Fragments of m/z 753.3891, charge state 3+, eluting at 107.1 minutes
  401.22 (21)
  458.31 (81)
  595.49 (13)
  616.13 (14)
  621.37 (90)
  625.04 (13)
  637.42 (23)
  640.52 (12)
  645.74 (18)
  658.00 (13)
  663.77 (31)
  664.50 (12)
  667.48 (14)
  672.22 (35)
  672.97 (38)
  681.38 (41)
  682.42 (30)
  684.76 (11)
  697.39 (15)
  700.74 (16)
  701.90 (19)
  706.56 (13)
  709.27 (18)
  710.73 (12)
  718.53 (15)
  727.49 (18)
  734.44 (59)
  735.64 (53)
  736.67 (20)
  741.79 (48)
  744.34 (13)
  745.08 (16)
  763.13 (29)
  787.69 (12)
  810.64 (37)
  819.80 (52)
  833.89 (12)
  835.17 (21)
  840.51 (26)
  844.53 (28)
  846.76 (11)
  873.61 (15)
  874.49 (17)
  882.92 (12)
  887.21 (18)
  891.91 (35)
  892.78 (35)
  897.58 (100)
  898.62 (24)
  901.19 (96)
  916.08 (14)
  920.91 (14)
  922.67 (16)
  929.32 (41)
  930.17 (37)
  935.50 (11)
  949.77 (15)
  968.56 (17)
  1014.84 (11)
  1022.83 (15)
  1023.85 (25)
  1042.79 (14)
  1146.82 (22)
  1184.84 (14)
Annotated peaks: 401.22 (y3) | 458.31 (y4) | 595.49 (b11++) | 621.37 (y5 or b6) | 681.38 (b13++) | 734.44 (y6 or b7) | 763.13 (y13++ or b14++) | 810.64 (b15-H2O++ or y14-H2O++) | 819.80 (y14++ or b15++) | 897.58 (y7) | 898.62 (y7 isotope) | 901.19 (b16++) | 929.32 (b17++) | 968.56 (y8) | 1042.79 (b19++)
Leading candidate: QAINHGINLLDTAYIYGPER
Confidence: 0.99
Other possibilities: none close
Mods: none; Chemical formula: C101H156N28O31; Precursor error: -1.6 ppm; Cleavages seen: 6 of 19; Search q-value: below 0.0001; Protein: Aldo/keto reductase family protein (NWMN_0572, A0A0H3KB88); Order not fixed by the main ion series: Q1-D11, Y14-Y16, P18-E19

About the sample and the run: Sample species: Staphylococcus aureus subsp. aureus str. Newman. Digestion enzyme: trypsin. How were the ions fragmented? By CID. Fragments were measured at unit resolution, so match them within 0.5 m/z.